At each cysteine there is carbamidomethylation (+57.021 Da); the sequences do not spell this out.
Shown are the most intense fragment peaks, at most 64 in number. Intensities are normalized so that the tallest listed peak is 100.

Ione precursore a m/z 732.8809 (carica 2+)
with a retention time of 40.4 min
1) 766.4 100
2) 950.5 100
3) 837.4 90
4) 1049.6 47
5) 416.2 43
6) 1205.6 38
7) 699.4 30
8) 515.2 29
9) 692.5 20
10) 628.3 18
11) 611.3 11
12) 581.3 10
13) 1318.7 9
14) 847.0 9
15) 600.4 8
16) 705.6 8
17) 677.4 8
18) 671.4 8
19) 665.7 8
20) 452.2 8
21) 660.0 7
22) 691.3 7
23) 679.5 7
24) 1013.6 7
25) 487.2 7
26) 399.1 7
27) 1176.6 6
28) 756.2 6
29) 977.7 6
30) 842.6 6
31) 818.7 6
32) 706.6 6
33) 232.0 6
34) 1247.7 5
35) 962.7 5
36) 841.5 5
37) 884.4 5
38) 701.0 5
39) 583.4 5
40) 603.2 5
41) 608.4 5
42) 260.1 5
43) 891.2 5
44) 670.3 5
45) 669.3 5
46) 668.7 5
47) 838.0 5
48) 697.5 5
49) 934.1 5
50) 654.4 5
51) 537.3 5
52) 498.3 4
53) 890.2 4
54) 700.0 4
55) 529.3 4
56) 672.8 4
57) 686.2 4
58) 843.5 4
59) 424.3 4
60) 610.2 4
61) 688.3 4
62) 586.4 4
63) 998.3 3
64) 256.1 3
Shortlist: no peptide assigned
Precursor neutral mass: 1463.747 Da

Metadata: Organisms in this study: Mus musculus and Rattus norvegicus. Experimental condition: method: Orbitrap Elite, nanoLC-MS/MS, CID top-10, positive; genotype: Noelin-1 knockout; treatment: affinity purification with anti-Noelin-1 serum. The proteins were cleaved with trypsin. Method used for fragmentation: CID. Fragments were measured at unit resolution, so match them within 0.5 m/z.